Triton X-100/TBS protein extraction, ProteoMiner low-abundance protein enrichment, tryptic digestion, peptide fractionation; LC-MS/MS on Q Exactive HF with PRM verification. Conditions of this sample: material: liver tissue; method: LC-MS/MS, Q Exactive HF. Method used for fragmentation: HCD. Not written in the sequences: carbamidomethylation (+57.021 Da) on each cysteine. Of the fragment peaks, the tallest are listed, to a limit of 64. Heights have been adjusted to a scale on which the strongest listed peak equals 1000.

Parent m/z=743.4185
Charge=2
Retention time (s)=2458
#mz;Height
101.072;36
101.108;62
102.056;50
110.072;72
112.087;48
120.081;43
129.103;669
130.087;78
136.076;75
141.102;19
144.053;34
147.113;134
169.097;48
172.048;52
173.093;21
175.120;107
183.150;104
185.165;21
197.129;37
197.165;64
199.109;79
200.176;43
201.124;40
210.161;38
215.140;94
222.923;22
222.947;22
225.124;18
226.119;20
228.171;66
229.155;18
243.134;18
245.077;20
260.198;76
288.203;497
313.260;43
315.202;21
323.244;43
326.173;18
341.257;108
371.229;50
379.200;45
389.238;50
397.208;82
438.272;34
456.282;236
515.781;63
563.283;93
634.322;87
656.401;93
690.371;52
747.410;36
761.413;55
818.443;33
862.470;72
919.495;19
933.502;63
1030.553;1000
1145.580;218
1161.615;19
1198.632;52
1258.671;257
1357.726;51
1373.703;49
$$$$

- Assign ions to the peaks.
  a1 = 101.108, imm(R-NH3) = 112.087, PA-CO internal = 141.102, PA internal = 169.097, AT internal = 173.093, y1 = 175.120, a2 = 200.176, b2-H2O = 210.161, b2 = 228.171, y2 = 288.203, a3 = 313.260, b3-H2O = 323.244, IDP internal = 326.173, b3 = 341.257, IDPA internal = 397.208, b4-H2O = 438.272, b4 = 456.282, y10 2+ = 515.781, y6 = 690.371, y7 = 761.413, y8 = 862.470, y9 = 933.502, y10 = 1030.553, y11 = 1145.580, b12 = 1198.632, y12 = 1258.671, y13 = 1357.726

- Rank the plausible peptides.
  KVIDPATATSVDLR
P(correct): 99%

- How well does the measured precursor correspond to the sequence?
  That is an error of +1.7 ppm, since the calculated m/z is 743.4172.

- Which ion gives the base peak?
  m/z 1030.553 is identified as y10, representing the last 10 residues (PATATSVDLR), charge 1+.